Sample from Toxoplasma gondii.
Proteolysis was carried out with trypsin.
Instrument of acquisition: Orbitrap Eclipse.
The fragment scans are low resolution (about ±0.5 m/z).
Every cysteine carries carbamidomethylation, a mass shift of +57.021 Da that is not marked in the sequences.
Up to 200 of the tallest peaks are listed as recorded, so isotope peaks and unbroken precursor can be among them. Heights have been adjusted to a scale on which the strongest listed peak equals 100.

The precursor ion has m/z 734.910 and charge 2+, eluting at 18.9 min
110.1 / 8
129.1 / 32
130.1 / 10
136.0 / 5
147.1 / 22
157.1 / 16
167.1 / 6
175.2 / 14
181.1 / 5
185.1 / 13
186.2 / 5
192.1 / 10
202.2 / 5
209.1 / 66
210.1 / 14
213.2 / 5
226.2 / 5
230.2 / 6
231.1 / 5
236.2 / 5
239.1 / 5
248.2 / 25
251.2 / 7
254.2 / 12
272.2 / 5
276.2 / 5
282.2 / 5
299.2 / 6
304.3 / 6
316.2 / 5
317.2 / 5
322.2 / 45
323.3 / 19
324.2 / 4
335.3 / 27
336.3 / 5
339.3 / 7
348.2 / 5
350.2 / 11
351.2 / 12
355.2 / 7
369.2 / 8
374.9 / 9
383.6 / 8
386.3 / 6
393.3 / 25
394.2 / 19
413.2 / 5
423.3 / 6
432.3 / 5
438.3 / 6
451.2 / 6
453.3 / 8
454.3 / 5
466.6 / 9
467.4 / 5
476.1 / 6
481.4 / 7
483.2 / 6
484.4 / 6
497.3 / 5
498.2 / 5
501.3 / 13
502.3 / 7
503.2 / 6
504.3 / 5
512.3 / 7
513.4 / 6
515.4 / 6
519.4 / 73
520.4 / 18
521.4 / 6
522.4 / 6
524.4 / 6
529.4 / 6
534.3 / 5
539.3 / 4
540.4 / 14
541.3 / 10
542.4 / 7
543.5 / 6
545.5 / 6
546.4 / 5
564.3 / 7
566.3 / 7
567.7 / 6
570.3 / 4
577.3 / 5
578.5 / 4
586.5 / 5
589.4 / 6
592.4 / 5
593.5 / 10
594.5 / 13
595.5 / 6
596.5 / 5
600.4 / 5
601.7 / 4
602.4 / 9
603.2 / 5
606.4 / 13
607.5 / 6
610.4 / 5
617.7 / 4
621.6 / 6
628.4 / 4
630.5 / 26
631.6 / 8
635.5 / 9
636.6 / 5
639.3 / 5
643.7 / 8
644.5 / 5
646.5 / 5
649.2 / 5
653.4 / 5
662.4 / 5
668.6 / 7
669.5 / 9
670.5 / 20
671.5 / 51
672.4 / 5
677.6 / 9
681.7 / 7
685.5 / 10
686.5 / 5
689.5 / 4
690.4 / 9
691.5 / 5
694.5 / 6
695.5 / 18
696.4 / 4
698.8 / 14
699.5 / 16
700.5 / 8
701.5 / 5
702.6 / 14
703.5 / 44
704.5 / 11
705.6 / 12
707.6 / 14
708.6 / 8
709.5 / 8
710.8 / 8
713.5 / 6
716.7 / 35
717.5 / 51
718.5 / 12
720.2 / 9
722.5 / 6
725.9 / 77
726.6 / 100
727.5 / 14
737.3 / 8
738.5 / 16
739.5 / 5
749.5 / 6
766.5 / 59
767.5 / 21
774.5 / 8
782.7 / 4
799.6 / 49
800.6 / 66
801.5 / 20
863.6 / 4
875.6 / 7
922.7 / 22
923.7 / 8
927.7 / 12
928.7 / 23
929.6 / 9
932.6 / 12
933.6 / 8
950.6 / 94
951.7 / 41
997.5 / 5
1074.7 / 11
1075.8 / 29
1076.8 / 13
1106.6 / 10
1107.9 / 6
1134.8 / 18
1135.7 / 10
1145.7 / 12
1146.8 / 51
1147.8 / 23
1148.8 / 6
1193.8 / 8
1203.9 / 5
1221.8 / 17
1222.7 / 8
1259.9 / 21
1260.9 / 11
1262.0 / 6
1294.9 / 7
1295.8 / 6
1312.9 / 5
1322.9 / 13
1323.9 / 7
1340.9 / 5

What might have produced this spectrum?
RPQVITAPSPSSTK (high, 99%)

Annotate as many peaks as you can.
950.6 b9+
725.9 parent-H2O++
519.4 y5+
766.5 b7+
703.5 y7+
951.7 b9+ 13C
129.1 a1+
335.3 y3+
248.2 y2+
147.1 y1+
767.5 b7+ 13C
695.5 b6+
1134.8 b11+
520.4 y5+ 13C
1221.8 b12+
594.5 b5+
606.4 y6+
501.3 y5-H2O+
1322.9 b13+
254.2 b2+
932.6 b9-H2O+
704.5 y7+ 13C
1135.7 b11+ 13C
774.5 y8+
1222.7 b12+ 13C
481.4 b4+
875.6 y9+
1323.9 b13+ 13C
589.4 y6-NH3+
595.5 b5+ 13C
607.5 y6+ 13C
230.2 y2-H2O+
749.5 b7-NH3+
317.2 y3-H2O+
236.2 b2-H2O+
226.2 a2+
696.4 b6+ 13C
863.6 b8+

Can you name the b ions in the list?
b2, b4, b5, b6, b7, b8, b9, b11, b12 and b13.

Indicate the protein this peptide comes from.
Uncharacterized protein (TGME49_239800, S8F4N2), residues 284 to 297.

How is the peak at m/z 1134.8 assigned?
m/z: 1134.8 | Ion: b11+ | Description: the first 11 residues (RPQVITAPSPS), charge 1+